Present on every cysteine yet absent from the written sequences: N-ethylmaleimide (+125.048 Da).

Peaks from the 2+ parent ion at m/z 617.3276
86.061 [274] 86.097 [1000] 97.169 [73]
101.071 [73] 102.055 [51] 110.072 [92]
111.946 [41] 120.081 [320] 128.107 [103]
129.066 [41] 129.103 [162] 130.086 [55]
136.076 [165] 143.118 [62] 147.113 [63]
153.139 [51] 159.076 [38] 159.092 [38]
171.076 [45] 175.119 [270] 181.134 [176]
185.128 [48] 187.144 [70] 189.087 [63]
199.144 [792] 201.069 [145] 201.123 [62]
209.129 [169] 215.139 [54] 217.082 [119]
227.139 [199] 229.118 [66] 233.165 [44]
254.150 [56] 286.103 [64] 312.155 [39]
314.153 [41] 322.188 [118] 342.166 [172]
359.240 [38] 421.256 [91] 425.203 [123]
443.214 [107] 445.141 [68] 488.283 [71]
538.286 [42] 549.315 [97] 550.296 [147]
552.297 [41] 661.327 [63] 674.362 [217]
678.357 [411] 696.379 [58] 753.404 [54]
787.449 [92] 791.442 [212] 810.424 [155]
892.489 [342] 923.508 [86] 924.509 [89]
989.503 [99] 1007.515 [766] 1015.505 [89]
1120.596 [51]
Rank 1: [Acetyl]-ALDTLQEVFR
Match confidence: 0.80
Other possibilities: other, probability 0.20
Observed mass: 1232.641 Da
Explained peaks: a1 at 86.061 | imm(L/I) at 86.097 | imm(Q) at 101.071 | imm(E) at 102.055 | imm(F) at 120.081 | y1 at 175.119 | int TL-CO at 187.144 | int DT-CO at 189.087 | a2 at 199.144 | int LD-CO at 201.123 | b2-H2O at 209.129 | int TL at 215.139 | int DT at 217.082 | b2 at 227.139 | int LD at 229.118 | y2 at 322.188 | b3 at 342.166 | y3 at 421.256 | b4-H2O at 425.203 | b4 at 443.214 | b5-H2O at 538.286 | y4 at 550.296 | y5-NH3 at 661.327 | y5 at 678.357 | y6 at 791.442 | y7 at 892.489 | y8-H2O at 989.503 | y8 at 1007.515 | y9 at 1120.596

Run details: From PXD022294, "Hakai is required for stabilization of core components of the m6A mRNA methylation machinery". Sample: Drosophila melanogaster. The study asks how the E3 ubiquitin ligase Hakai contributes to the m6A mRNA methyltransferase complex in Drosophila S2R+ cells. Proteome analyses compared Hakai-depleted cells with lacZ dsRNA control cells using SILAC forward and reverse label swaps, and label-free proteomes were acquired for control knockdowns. The proteins underwent trypsin digestion. Instrument and fragmentation method: Q Exactive Plus, HCD.